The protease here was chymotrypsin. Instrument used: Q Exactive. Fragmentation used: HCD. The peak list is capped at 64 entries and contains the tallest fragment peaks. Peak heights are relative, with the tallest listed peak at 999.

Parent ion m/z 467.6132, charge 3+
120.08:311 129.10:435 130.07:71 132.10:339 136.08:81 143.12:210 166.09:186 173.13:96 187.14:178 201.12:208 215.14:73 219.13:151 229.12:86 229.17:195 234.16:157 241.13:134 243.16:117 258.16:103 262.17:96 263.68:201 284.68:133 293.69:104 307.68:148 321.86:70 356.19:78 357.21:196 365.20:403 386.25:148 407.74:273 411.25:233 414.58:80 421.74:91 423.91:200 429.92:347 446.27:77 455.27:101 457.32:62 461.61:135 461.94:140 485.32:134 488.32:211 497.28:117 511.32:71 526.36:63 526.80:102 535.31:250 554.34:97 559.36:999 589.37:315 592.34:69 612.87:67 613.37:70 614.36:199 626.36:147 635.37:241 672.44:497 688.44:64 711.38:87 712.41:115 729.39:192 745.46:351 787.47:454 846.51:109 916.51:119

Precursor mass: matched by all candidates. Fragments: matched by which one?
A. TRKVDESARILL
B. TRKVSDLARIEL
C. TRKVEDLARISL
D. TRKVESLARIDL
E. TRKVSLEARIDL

The answer is C.

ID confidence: near certain, 99%
What each peak is: 132.10: y1, 201.12: y2-H2O, 219.13: y2, 229.12: internal-VE, 234.16: b4-H2O^2+, 241.13: b2-NH3, 243.16: b4^2+, 258.16: b2, 307.68: b5^2+, 356.19: b6-H2O^2+, 365.20: b6^2+, 386.25: b3, 421.74: b7^2+, 457.32: a4, 461.61: p-H2O^3+, 461.94: p-H2O^3+ isotope, 485.32: b4, 488.32: y4, 526.80: b9-NH3^2+, 535.31: b9^2+, 559.36: y5, 614.36: b5, 626.36: b11-H2O^2+, 635.37: b11^2+, 672.44: y6, 711.38: b6-H2O, 729.39: b6, 787.47: y7, 916.51: y8